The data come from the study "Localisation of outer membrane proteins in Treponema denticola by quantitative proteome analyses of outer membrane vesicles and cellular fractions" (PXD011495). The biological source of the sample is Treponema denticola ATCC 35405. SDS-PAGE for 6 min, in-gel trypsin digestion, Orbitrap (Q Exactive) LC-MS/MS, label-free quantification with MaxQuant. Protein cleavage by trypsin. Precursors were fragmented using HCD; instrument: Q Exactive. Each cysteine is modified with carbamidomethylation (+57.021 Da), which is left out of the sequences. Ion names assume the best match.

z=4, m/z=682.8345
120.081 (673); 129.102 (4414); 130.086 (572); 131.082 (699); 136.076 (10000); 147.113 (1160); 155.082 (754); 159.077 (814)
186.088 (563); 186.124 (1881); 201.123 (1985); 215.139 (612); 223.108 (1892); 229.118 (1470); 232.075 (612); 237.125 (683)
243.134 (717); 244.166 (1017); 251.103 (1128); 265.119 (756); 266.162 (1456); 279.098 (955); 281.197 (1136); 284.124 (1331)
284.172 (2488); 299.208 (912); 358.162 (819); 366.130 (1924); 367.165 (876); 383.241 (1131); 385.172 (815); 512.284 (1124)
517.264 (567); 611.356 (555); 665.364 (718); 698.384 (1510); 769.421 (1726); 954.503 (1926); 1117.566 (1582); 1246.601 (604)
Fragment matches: 129.102 y1-H2O, 130.086 y1-NH3, 131.082 internal SA-CO, 136.076 immonium Y, 147.113 y1, 155.082 internal PG, 159.077 internal SA, 186.088 internal GQ, 186.124 b2, 201.123 internal DL-CO, 215.139 internal LE-CO, 223.108 internal YS-CO, 229.118 internal DL, 237.125 internal TY-CO, 243.134 internal LE, 251.103 internal YS, 265.119 internal TY, 266.162 y2-H2O, 279.098 internal YD, 281.197 b3-H2O, 284.124 internal PGE, 284.172 y2, 299.208 b3, 358.162 internal DLE, 366.130 internal SYD, 383.241 y3, 385.172 internal PGET, 512.284 y4, 611.356 y5, 665.364 b7-H2O, 698.384 y6, 769.421 y7, 954.503 y9, 1117.566 y10, 1246.601 y11
Candidates:
- GKLPGETYSASYDLEYGQASVEVHK: confident, 99%
Monoisotopic mass: 2727.3028 Da | Precursor mass error: +2.2 ppm | Intensity explained: 93% | Protein: Adenine phosphoribosyltransferase (apt, Q73M27)